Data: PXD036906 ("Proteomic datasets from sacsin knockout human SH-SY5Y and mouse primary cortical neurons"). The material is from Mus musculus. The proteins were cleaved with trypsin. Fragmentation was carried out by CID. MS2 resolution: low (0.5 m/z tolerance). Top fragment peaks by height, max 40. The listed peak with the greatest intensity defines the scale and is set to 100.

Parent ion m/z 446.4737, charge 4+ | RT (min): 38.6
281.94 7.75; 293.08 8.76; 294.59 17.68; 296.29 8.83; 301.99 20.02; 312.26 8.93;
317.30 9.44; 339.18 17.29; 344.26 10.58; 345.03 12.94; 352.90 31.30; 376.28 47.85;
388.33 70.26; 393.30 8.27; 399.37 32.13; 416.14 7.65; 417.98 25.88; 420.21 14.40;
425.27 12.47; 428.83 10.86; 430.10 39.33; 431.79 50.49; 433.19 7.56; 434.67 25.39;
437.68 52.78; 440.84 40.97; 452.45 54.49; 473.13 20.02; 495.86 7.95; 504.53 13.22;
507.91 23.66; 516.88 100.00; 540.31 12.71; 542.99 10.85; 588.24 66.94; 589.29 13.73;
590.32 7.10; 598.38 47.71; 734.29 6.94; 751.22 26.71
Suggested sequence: (+229.16)-NEDYEQAAAHIHR
Match confidence: confident, 99%
Mods: a TMT 6/10/11-plex tag on the N-terminus
Monoisotopic mass: 1781.8648 Da
Matched intensity: 62%
From protein: Conserved oligomeric Golgi complex subunit 4 (Cog4, Q8R1U1)
Residues: 148-160
Interpreted peaks: 312.26 y_2, 425.27 y_3, 281.94 y_4^2, 317.30 y_5^2, 352.90 y_6^2, 388.33 y_7^2, 452.45 y_8^2, 301.99 y_8^3, 516.88 y_9^2, 345.03 y_9^3, 598.38 y_10^2, 399.37 y_10^3, 437.68 y_11^3, 473.13 b_2, 588.24 b_3, 751.22 b_4, 504.53 b_6^2, 540.31 b_7^2, 734.29 b_4-NH3, 495.86 b_6-H2O^2, 589.29 b_3 iso1